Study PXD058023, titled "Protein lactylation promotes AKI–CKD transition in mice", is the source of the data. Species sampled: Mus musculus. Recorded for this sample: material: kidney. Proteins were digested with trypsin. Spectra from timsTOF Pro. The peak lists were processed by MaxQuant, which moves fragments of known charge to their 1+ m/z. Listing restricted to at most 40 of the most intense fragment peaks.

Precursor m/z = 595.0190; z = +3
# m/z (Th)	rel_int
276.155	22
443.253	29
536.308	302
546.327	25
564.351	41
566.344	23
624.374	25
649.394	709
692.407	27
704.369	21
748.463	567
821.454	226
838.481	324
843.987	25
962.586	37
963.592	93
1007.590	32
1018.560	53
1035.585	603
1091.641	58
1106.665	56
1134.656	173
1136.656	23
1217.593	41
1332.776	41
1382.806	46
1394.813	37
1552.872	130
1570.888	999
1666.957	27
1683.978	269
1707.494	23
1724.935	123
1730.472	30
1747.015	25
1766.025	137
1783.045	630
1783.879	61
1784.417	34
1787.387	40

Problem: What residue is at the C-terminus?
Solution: The residue is lysine (K).

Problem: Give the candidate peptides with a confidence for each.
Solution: VITHLQEK(+86.04)VIFLEK [good]

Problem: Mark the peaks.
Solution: y2+ = 276.155; y4+ = 536.308; y5+ = 649.394; y6+ = 748.463; y7+ = 962.586; y8+ = 1091.641; y8++ = 546.327; y10+ = 1332.776; y12+ = 1570.888; y13+ = 1683.978; b5+ = 564.351; b6+ = 692.407; b7+ = 821.454; b8+ = 1035.585; b9+ = 1134.656; b10++ = 624.374; b11+ = 1394.813; y12-H2O+ = 1552.872; y13-NH3+ = 1666.957; b8-NH3+ = 1018.560; a8+ = 1007.590; a9+ = 1106.665; precursor+ = 1783.045; EK(+86.04)V internal = 443.253

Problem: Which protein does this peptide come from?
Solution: Golgin subfamily A member 1 (Golga1, Q9CW79), residues 292 to 305.